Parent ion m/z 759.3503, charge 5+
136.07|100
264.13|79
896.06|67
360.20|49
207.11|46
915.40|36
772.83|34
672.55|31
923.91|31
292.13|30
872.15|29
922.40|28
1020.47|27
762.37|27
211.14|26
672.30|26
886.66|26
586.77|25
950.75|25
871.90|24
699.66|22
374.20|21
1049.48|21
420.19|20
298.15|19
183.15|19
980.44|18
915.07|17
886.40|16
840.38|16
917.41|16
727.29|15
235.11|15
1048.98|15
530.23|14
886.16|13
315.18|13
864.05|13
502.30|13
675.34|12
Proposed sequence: (+57.02)-AYQWKPLYPDDYVHISSKPC(+57.02)DLHC(+57.02)STVDGQR
Est. probability: 35%
Peak identities: immonium Y 136.07, a2 264.13, y23(3+) 896.06, y3 360.20, y16-NH3(2+) 915.40, y13(2+) 772.83, y16(2+) 923.91, b2 292.13, y8 922.40, y26(3+) 1020.47, y7 762.37, int(PL) 211.14, y10(2+) 586.77, y18(3+) 699.66, int(PLY) 374.20, y18(2+) 13C 1049.48, b3 420.19, int(PL-CO) 183.15, y17(2+) 980.44, b13-NH3(2+) 840.38, b14(2+) 917.41, int(PDDYVH) 727.29, y18(2+) 1048.98, y9(2+) 530.23, int(WK) 315.18, int(KPLY) 502.30, y6 675.34

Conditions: Origin (species): Mus musculus. The sample: strain: HEK293T (expression host); material: purified recombinant ADAMTSL2-Myc-6xHis protein. enzyme=trypsin. Mass spectrometer: Q Exactive. Fragmentation method: HCD.